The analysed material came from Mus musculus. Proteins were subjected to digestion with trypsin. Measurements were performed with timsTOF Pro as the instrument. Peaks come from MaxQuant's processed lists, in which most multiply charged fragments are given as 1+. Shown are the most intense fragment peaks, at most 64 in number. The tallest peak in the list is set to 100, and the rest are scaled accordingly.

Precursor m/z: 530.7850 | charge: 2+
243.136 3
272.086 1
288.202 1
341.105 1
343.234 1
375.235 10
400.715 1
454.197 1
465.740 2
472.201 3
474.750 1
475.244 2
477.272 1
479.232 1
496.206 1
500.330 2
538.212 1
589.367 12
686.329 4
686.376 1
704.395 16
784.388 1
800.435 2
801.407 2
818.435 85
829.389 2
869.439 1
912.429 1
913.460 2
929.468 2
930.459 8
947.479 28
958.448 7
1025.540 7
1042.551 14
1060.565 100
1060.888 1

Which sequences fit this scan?
LENDK[hydroxyisobutyryl]SIR
Posterior probability: 90%

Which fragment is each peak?
precursor 1060.565, y(6) 818.435, y(7) 947.479, y(5) 704.395, y(4) 589.367, y(3) 375.235, y(7)-NH3 930.459, b(5) 686.329, b(4) 472.201, b(2) 243.136, y(6)-H2O 800.435, y(7)-H2O 929.468, y(6)-NH3 801.407, y(2) 288.202, b(4)-H2O 454.197, y(5)-H2O 686.376, y(6)-H2O++ 400.715

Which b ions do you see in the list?
b2, b4 and b5.

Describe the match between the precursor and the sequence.
Computed m/z 530.7853, giving -0.6 ppm error.

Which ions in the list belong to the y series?
y2, y3, y4, y5, y6 and y7.